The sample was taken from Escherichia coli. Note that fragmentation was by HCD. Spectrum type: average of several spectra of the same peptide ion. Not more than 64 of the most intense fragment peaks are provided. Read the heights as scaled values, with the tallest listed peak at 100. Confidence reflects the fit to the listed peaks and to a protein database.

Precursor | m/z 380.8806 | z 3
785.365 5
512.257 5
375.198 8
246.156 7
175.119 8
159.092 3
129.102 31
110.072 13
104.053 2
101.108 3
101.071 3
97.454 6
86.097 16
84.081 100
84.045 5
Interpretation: KKVSWHEAR, 99%
Mods: none | Molecular formula: C51H81N17O13 | Calculated mass: 1139.6200 Da | Protein: Threonine--tRNA ligase (thrS, P0A8M3)
Peaks accounted for:
- 84.05: imm(E-H2O)
- 84.08: imm(K-NH3)
- 101.11: a(1)+
- 110.07: imm(H)
- 129.10: b(2)++
- 159.09: imm(W)
- 175.12: y(1)+
- 246.16: y(2)+
- 375.20: y(3)+
- 512.26: y(4)+
- 785.37: y(6)+